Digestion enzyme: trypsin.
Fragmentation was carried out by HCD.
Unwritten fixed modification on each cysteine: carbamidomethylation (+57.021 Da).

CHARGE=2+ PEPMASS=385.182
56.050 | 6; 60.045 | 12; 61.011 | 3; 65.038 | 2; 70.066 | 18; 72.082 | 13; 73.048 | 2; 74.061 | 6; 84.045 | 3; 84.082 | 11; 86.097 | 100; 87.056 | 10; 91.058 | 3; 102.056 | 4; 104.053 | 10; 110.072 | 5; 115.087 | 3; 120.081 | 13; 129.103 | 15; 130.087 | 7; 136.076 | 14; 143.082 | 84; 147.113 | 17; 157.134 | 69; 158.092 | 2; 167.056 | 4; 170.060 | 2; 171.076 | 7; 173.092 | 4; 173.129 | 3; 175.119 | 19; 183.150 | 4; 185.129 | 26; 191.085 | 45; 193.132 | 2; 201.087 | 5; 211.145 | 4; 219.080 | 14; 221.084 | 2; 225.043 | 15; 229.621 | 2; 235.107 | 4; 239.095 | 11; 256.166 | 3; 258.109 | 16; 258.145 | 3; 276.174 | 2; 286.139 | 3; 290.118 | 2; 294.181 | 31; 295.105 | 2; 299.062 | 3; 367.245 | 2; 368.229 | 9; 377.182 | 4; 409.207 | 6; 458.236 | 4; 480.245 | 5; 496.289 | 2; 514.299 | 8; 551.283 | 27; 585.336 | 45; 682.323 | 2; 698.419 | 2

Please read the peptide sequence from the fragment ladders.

Precursor at m/z 385.182 and 2+, hence neutral mass 768.349 Da.

y series read C-terminus first; origin at water plus a proton (19.018):
y1 147.113: +128.095 = K
y2 294.181: +147.068 = F
y3 409.207: +115.026 = D
y4 480.245: +71.038 = A
y5 551.283: +71.038 = A
y6 682.323: +131.040 = M
Spacing between the final y ion and MH+: 87.03 = S

b ladder as read from the N-terminus, with a proton (1.007) as the base:
b2 219.080: +218.073 = tentatively A + M(+15.99), or M + S, order unknown
b3 290.118: +71.038 = A

The matching peptide is SMAADFK; 768.348 Da is its calculated mass.

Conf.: very high
Fragment assignments:
60.045	a1
84.082	imm K-NH3
104.053	imm M
120.081	imm F
129.103	y1-H2O
130.087	y1-NH3
147.113	y1
191.085	a2
219.080	b2
258.109	int AAD
290.118	b3
294.181	y2
409.207	y3
480.245	y4
551.283	y5
682.323	y6